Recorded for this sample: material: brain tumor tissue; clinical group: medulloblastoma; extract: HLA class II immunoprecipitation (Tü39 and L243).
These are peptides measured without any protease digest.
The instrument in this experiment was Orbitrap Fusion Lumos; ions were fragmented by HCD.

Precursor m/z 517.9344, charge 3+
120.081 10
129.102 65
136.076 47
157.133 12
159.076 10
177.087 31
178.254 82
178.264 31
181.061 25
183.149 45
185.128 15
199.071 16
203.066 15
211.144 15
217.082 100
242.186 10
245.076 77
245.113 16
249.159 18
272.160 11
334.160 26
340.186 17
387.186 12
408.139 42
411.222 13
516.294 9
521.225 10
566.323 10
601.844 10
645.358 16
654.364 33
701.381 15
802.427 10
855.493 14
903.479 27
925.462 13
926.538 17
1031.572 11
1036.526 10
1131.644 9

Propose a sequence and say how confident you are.
DEYLKTTGKPIEAS
Confidence in the match: 99%
Lower-ranked matches: none

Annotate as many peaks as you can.
177.087 y2 +AS, 701.381 y7, 802.427 y8 +T, 903.479 y9 +T, 1031.572 y10 +K, 516.294 y10++, 654.364 y12++ +YL, 245.076 b2 +DE, 408.139 b3 +Y, 521.225 b4 +L, 1036.526 b9, 159.076 y2-H2O, 645.358 y12-H2O++, 217.082 a2, 183.149 internal PI-CO, 211.144 internal PI, 242.186 internal LK, 340.186 internal PIE, 411.222 internal PIEA, 136.076 imm(Y)

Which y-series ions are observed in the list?
y2, y7, y8, y9, y10 and y12.

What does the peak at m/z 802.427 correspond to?
At m/z 802.427 the ion is y8, which denotes the last 8 residues (TGKPIEAS), charge 1+.

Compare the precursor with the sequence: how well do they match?
Expected m/z 517.9349; deviation -0.9 ppm.

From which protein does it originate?
Annexin A6 (ANXA6, P08133), residues 216 to 229.